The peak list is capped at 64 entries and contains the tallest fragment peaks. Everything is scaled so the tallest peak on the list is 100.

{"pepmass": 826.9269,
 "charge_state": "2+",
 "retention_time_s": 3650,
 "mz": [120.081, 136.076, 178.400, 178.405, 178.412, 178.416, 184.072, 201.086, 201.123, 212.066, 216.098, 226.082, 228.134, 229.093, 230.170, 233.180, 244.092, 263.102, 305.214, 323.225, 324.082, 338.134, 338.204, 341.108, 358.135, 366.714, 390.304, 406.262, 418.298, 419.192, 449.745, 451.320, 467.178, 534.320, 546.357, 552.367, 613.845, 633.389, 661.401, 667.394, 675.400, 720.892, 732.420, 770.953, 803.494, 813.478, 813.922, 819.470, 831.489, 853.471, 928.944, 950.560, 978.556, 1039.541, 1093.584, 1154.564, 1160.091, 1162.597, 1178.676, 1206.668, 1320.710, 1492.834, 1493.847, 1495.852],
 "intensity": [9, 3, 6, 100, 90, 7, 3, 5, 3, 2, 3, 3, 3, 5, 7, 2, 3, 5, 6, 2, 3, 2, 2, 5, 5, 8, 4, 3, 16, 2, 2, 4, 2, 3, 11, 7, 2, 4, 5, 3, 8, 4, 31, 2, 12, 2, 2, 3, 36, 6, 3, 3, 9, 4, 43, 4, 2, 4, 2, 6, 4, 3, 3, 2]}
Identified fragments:
120.081: imm. F
201.086: y2-H2O
305.214: whole tag
358.135: internal-NNE
390.304: a1
418.298: b1
419.192: internal-GVFD
546.357: b2
675.400: b3
732.420: b4
803.494: a5
813.478: b5-H2O
831.489: b5
950.560: a6
978.556: b6
1093.584: b7
1178.676: a8
1206.668: b8
1320.710: b9
Leading candidate: [TMTpro]-IQEGVFDINNEA (prob. 99%)
Formula: C66[13C]7H114N16[15N]2O25 | Mass error: +0.9 ppm | Intensity explained: 38% | Protein's organism: Homo sapiens | Order not shown by the fragments: N10-A12

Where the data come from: The sample comes from Homo sapiens. Proteins were proteolysed with trypsin. Acquisition: HCD on Orbitrap Fusion Lumos.